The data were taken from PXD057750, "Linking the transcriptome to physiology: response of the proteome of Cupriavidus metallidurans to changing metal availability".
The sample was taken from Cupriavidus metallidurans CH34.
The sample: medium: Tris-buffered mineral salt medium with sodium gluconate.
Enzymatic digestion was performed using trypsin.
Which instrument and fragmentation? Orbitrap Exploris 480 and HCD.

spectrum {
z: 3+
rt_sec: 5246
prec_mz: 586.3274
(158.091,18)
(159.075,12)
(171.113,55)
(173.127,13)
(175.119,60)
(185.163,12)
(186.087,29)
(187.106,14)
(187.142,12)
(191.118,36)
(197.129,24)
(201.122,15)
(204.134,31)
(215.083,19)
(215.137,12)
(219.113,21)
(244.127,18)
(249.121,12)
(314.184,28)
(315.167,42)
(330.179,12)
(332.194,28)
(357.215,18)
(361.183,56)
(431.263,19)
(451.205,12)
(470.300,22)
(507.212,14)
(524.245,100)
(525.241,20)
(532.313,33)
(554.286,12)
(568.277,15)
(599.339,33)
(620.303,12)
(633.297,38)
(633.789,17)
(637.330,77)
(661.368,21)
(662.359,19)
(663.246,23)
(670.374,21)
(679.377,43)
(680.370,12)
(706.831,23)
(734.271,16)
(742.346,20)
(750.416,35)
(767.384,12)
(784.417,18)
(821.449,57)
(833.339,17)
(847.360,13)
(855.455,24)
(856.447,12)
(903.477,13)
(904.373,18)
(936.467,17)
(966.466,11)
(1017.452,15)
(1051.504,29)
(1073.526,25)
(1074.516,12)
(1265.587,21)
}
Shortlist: not identified